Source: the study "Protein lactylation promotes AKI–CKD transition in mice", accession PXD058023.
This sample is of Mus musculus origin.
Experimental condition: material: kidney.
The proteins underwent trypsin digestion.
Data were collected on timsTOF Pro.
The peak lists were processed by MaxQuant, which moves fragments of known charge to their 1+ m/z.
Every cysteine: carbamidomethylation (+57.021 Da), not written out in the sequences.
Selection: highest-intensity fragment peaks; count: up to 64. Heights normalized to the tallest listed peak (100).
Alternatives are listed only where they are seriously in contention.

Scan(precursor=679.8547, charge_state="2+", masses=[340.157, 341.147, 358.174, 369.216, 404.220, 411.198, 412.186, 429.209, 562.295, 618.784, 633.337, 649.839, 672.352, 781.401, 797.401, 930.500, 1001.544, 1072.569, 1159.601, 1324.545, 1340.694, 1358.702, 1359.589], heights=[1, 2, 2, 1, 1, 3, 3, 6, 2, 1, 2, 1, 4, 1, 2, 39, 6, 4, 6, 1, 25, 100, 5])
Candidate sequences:
- QASAAPK[+72.0211]AGTATGR, fairly confident
Mods: lactylation on K7; Elemental formula: C55H95N19O21; Monoisotopic mass: 1357.6950 Da; Precursor error: -0.1 ppm; Share of listed intensity explained: 82%; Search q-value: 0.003; Source protein: ATP synthase F(1) complex catalytic subunit beta, mitochondrial (Atp5f1b, P56480); Taxon: Mus musculus; Observed mass: 1357.695 Da; Peptide ends: one end was not made by the enzyme; Order not shown by the fragments: Q1-A2, P6-K7, G9-T10, A11-R14
Peak assignments: 1358.702 = parent; 930.500 = y9; 429.209 = b5; 1001.544 = y10; 1159.601 = y12; 1072.569 = y11; 411.198 = b5-H2O; 412.186 = b5-NH3; 562.295 = y6; 797.401 = b8; 341.147 = b4-NH3; 633.337 = y7; 358.174 = b4; 404.220 = y4; 369.216 = internal APK[+72.0211]; 340.157 = b4-H2O